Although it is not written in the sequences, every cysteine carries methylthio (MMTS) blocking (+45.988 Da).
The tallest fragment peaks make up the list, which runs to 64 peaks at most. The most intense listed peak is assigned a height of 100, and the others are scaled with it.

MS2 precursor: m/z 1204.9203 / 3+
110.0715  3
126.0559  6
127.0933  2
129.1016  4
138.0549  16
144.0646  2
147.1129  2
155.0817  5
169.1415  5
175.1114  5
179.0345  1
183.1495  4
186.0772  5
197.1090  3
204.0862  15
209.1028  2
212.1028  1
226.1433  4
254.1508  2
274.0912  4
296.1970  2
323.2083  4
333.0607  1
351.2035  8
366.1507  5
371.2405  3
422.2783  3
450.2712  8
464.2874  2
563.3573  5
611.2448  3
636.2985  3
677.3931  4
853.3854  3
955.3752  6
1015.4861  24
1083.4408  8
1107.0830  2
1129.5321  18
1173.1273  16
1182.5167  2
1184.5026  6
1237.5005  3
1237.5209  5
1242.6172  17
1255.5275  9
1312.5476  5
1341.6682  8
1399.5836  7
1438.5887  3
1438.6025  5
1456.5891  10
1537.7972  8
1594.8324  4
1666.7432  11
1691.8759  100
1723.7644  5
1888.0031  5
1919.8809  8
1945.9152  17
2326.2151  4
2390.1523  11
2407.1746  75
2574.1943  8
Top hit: HASGEESQEQ(+0.98)TAGSGPIGPVPGPVVINPEMTGEPVR as its M+1 isotope
Conf.: fairly confident, 85%
Other candidates: something unlisted, doubtful, 15%
Mods: deamidation on Q10; Molecular formula: C153H243N43O56S; Monoisotopic mass: 3610.7210 Da; Matched intensity: 41%; Bond coverage: 12 of 35; Source protein: RNA helicase (EOD39_5848, A0A444UCU8); Observed mass: 3611.739 Da (M+1 peak)
Identified fragments:
371.2405,y3
1015.4861,y9
1129.5321,y10
1242.6172,y11
1341.6682,y12
1537.7972,y14
1594.8324,y15
1691.8759,y16
1888.0031,y18
209.1028,b2
611.2448,b6
955.3752,b9
254.1508,GPV internal
296.1970,PVV internal
351.2035,GPVP internal
450.2712,PGPVV internal
464.2874,PIGPV internal
563.3573,PGPVVI internal
110.0715,imm H

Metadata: The sample was prepared from Acipenser baerii. Recorded for this sample: material: seminal plasma; treatment: LH-RH injection. Digestion protease: trypsin. MS/MS acquired on Orbitrap Exploris 480.